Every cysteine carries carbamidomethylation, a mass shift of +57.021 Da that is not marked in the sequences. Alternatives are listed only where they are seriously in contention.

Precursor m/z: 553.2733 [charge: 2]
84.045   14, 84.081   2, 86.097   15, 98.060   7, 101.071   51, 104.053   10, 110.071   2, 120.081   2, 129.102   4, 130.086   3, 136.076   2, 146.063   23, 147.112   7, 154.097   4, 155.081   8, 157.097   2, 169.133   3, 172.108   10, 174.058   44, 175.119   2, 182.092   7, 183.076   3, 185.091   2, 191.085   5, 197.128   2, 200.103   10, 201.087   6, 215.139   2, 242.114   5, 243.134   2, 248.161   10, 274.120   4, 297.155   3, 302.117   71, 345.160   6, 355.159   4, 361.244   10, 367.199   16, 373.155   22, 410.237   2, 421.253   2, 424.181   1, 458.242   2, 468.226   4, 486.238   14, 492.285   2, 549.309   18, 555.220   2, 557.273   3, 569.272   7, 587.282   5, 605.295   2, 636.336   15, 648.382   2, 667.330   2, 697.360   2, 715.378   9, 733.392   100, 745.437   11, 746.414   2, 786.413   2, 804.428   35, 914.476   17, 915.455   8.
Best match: (ac)-MQAPSGMLTK - 99%
Elemental formula: C46H80N12O15S2; Calculated monoisotopic mass: 1104.5308 Da; Intensity explained: 85%; Backbone bonds with an ion: 9 of 9; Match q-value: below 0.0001; Measured neutral mass: 1104.532 Da
Assignments:
* 147.112 = y1
* 248.161 = y2
* 361.244 = y3
* 492.285 = y4
* 549.309 = y5
* 636.336 = y6
* 733.392 = y7
* 367.199 = y7++
* 804.428 = y8
* 174.058 = b1
* 302.117 = b2
* 373.155 = b3
* 129.102 = y1-H2O
* 130.086 = y1-NH3
* 715.378 = y7-H2O
* 786.413 = y8-H2O
* 914.476 = y9-H2O
* 915.455 = y9-NH3
* 146.063 = a1
* 274.120 = a2
* 345.160 = a3
* 157.097 = PS-CO internal
* 172.108 = QA-CO internal
* 185.091 = PS internal
* 197.128 = LT-H2O internal
* 200.103 = QA internal
* 215.139 = LT internal
* 242.114 = PSG internal
* 297.155 = QAP internal
* 486.238 = PSGML internal
* 587.282 = PSGMLT internal
* 84.045 = imm(Q-NH3)
* 84.081 = imm(K-NH3)
* 86.097 = imm(L/I)
* 101.071 = imm(Q)
* 104.053 = imm(M)

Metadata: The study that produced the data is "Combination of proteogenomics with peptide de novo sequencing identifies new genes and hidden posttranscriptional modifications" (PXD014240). Sample species: Sordaria macrospora. Mycelium ground in liquid nitrogen, buffer extraction, ethanol precipitation, trypsin or GluC digestion; fractionated peptides on Ultimate 3000 nanoLC with Q Exactive HF, or unfractionated on Orbitrap Fusion Lumos for label-free quantification and PRM; PEAKS searches. Sample conditions: strain: R19027 (wild type); genotype: wild type; genome: PRJNA391581; material: mycelium; time: 7 days; medium: BMM liquid medium; method: trypsin digestion, pH 8. Digestion was done with trypsin.